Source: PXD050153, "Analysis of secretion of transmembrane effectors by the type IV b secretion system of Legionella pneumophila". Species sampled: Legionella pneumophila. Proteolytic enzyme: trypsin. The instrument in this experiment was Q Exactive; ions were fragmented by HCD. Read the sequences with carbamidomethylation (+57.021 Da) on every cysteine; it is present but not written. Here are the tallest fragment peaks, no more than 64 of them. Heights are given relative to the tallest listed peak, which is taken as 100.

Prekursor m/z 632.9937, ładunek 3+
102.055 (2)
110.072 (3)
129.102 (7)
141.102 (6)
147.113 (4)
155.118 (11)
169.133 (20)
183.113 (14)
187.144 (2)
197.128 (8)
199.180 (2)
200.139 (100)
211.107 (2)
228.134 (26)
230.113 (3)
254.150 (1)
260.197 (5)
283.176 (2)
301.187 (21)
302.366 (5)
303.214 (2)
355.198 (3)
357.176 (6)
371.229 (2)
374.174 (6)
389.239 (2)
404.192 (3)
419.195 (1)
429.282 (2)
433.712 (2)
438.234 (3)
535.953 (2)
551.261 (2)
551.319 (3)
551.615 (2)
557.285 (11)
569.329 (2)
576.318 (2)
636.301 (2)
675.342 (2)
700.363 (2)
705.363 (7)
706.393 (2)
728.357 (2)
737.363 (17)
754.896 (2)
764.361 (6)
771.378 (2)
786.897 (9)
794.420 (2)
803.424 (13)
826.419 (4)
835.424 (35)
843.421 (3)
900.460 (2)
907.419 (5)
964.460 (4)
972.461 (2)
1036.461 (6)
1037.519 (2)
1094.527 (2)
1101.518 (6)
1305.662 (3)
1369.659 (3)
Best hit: NIPVGTTIHCVEM[Oxidation]KPGK (prob. 99%)
Matched intensity: 72%
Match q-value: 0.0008
Protein: Large ribosomal subunit protein uL2 (rplB, Q5ZYP0)
Observed mass: 1895.959 Da
Residues the ladder does not order: N1-I2, G5-I8, C10-V11, P15-G16
Matched peaks: 102.055 is imm. E | 110.072 is imm. H | 129.102 is y1-18 | 147.113 is y1 | 169.133 is internal PV-28 | 197.128 is internal PV | 200.139 is a2 | 211.107 is b2-17 | 228.134 is b2 | 254.150 is internal PVG | 283.176 is y3-18 | 301.187 is y3 | 355.198 is internal PVGT | 429.282 is y4 | 551.261 is y9^2+ | 557.285 is y15^3+ | 569.329 is internal PVGTTI | 576.318 is y5 | 705.363 is y6 | 728.357 is y13-18^2+ | 737.363 is y13^2+ | 754.896 is y14-64^2+ | 786.897 is y14^2+ | 803.424 is y15-64^2+ | 826.419 is y15-18^2+ | 835.424 is y15^2+ | 900.460 is y8-64 | 964.460 is y8 | 1037.519 is y9-64 | 1101.518 is y9